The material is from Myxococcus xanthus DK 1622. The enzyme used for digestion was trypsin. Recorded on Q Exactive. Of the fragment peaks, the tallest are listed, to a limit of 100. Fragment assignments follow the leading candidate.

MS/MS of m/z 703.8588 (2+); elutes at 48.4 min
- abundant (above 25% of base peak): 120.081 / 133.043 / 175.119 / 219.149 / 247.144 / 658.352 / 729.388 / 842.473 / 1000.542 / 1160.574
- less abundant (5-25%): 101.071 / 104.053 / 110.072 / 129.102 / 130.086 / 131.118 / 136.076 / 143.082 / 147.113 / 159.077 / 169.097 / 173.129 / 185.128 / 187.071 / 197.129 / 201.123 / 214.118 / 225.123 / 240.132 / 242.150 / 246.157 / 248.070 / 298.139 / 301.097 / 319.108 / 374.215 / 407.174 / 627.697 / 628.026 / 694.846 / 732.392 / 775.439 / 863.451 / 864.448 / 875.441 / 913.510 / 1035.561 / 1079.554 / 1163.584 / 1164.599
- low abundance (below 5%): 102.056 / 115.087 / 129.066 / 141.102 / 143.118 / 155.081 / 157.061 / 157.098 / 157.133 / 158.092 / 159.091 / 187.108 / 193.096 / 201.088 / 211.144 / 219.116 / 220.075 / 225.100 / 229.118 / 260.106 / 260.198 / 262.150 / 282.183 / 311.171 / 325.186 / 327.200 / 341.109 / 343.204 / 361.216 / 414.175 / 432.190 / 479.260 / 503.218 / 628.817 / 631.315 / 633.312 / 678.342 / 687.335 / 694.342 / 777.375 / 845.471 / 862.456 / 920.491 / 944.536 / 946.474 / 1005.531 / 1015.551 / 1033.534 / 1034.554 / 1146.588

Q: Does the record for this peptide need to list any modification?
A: Modified: yes (carbamidomethylation on C3).

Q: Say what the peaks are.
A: 175.119: y1 +R; 262.150: y2 +S; 361.216: y3 +V; 658.352: y6 +PAE; 729.388: y7 +A; 842.473: y8 +L; 913.510: y9 +A; 1000.542: y10 +S; 1160.574: y11 +C(+57.02); 247.144: b2 +FV; 407.174: b3 +C(+57.02); 158.092: y1-NH3; 219.149: a2; 694.846: prec-H2O++; 141.102: int(AP-CO); 157.133: int(AL-CO); 159.077: int(SA); 169.097: int(AP); 185.128: int(AL); 187.108: int(VS); 201.088: int(AE); 201.123: int(EV-CO); 220.075: int(C(+57.02)S-CO); 229.118: int(EV); 240.132: int(APA); 248.070: int(C(+57.02)S); 260.106: int(VC(+57.02)); 282.183: int(LAP); 298.139: int(PAE); 301.097: int(C(+57.02)SA-H2O); 319.108: int(C(+57.02)SA); 432.190: int(C(+57.02)SAL); 102.056: E immonium; 120.081: F immonium; 133.043: C(cam) immonium

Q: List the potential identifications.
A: FVC(+57.02)SALAPAEVSR - 99%

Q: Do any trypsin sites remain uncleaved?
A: No.

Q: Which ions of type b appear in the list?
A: b2 and b3.